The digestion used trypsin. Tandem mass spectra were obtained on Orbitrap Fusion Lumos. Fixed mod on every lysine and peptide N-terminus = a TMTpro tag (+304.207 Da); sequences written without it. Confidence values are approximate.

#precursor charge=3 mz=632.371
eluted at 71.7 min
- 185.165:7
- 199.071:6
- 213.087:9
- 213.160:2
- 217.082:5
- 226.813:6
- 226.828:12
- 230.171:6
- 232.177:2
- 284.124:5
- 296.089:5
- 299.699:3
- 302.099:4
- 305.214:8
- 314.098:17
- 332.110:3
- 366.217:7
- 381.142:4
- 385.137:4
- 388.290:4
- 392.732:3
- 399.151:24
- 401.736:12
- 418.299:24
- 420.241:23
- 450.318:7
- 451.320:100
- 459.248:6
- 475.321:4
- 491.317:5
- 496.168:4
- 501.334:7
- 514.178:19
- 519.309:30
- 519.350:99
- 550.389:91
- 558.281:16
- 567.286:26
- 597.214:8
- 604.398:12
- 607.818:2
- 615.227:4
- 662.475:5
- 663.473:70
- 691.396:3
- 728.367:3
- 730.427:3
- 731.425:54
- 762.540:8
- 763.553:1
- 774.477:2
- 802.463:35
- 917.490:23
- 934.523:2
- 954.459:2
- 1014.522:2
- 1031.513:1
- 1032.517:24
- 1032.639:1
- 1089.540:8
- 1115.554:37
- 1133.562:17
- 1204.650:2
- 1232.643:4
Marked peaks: 451.320 y1 +K; 550.389 y2 +V; 663.473 y3 +L; 762.540 y4 +V; 418.299 b1 +L; 519.350 b2 +T; 731.425 b4 +PD; 802.463 b5 +A; 917.490 b6 +D; 1032.517 b7 +D; 1133.562 b8 +T; 1232.643 b9 +V; 501.334 b2-18; 1115.554 b8-18; 185.165 int(VL-28); 199.071 int(DT-18); 213.087 int(PD); 213.160 int(VL); 217.082 int(DT); 284.124 int(PDA); 302.099 int(DAD); 314.098 int(DDT-18); 332.110 int(DDT); 399.151 int(PDAD); 514.178 int(PDADD); 615.227 int(PDADDT); 305.214 whole tag
Ranked matches:
1. LTPDADDTVLVK (99%)
Monoisotopic mass: 1894.0908 Da; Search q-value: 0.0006; Observed mass: 1894.091 Da